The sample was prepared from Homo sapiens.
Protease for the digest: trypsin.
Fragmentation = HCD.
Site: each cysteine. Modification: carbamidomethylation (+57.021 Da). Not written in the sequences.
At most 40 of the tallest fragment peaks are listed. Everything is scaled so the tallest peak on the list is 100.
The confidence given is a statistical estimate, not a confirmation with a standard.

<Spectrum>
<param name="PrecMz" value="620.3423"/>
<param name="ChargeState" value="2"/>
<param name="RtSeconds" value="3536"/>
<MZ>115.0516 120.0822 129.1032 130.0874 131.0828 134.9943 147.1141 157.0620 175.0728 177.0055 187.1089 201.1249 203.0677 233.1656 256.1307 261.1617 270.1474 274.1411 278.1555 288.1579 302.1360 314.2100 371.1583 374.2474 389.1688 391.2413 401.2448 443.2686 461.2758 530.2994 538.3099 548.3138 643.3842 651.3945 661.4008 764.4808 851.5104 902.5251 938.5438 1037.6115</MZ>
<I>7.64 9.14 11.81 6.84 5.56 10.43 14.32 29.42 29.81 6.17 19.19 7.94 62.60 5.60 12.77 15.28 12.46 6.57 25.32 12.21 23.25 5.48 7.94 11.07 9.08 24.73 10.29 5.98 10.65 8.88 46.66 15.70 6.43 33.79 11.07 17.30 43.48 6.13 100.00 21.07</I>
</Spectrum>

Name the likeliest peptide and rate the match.
SDVSSLIFLMK (prob. 0.99)

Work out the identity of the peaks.
Imm-F = 120.0822, y(1)-H2O = 129.1032, y(1)-NH3 = 130.0874, y(1) = 147.1141, a(2) = 175.0728, internal VS = 187.1089, internal SL = 201.1249, b(2) = 203.0677, internal IF-CO = 233.1656, internal IF = 261.1617, internal SSL-H2O = 270.1474, a(3) = 274.1411, y(2) = 278.1555, internal SSL = 288.1579, b(3) = 302.1360, internal SLI = 314.2100, b(4)-H2O = 371.1583, internal LIF = 374.2474, b(4) = 389.1688, y(3) = 391.2413, internal SSLI = 401.2448, internal SLIF = 461.2758, y(4) = 538.3099, y(5) = 651.3945, y(6) = 764.4808, y(7) = 851.5104, y(8) = 938.5438, y(9) = 1037.6115